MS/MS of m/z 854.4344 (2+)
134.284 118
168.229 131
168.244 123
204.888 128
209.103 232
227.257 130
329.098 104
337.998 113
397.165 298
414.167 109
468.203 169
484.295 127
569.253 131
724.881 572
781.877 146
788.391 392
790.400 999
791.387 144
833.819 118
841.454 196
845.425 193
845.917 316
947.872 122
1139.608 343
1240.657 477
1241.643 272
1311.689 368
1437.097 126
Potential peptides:
#1 MQHATGQLSQTHQLK: 90%
Modified residues: none; Elemental formula: C71H118N24O23S; Calculated monoisotopic mass: 1706.8522 Da; Error: +1.2 ppm; Explained intensity: 49%; Bonds covered: 5 of 14; Precursor neutral mass: 1706.854 Da
Peak annotations: 724.88 y13(2+); 1240.66 y11; 1311.69 y12; 1139.61 y10; 845.92 precursor-NH3(2+); 397.17 b3; 209.10 int(HA); 841.45 y7; 845.43 precursor-H2O(2+); 468.20 b4; 569.25 b5

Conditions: Recorded for this sample: organism: Loripes orbiculatus with symbionts (Candidatus Thiodiazotropha taylori, Shewanella sp.); material: gill tissue; setting: intertidal seagrass sediment. The digest was prepared with trypsin. The instrument was Q Exactive HF, and the fragmentation method was HCD.